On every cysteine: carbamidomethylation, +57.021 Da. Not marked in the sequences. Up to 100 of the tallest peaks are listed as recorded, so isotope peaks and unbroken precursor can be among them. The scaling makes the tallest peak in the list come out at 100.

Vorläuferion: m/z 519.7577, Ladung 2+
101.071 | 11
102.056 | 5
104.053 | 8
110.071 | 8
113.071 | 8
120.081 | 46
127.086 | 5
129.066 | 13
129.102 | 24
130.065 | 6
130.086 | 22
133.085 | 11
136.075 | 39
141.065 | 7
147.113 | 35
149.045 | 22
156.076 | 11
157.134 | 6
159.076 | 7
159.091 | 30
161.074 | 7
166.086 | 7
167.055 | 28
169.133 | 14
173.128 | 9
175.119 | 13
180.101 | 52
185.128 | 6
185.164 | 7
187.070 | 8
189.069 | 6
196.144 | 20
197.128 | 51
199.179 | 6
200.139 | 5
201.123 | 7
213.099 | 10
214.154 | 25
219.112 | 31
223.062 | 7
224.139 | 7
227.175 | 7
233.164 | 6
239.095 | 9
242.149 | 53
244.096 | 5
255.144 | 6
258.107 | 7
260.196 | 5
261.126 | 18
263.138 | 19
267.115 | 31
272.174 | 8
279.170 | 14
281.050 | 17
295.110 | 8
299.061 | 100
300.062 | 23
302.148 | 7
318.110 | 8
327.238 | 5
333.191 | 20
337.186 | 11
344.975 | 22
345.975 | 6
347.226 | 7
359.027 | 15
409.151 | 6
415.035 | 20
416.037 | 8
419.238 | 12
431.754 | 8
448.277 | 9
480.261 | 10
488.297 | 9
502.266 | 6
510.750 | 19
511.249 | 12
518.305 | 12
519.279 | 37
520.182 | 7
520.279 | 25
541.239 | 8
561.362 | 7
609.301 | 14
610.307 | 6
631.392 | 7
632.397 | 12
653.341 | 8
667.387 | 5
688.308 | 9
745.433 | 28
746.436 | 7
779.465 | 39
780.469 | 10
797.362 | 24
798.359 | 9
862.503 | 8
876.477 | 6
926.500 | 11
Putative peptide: QIGMEFWK
Estimated probability: 99%
Runners-up: nothing close
Modifications: none
Formula: C49H71N11O12S
Calculated mass: 1037.5004 Da
Backbone bonds with an ion: 5 of 7
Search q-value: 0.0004
Observed mass: 1037.501 Da
Specificity: one end was not made by the enzyme
Peaks accounted for: 147.11 is y1, 333.19 is y2, 480.26 is y3, 609.30 is y4, 797.36 is y6, 242.15 is b2, 129.10 is y1-18, 130.09 is y1-17, 224.14 is b2-18, 541.24 is b5-18, 688.31 is b6-18, 101.07 is a1, 214.15 is a2, 510.75 is precursor-18^2+, 318.11 is internal-GME, 102.06 is imm. E, 104.05 is imm. M, 120.08 is imm. F, 159.09 is imm. W, 511.25 is precursor-18^2+ 13C, 610.31 is y4 13C, 798.36 is y6 13C

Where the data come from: Source species: Arabidopsis thaliana. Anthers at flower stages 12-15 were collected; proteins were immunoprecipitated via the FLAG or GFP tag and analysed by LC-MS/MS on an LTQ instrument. Sample conditions: material: anthers; time: flower stage 12-15; genotype: QQS overexpression (35S:QQS-GFP); extract: anti-GFP immunoprecipitation. Proteolysis was carried out with trypsin. Setup: LTQ, HCD.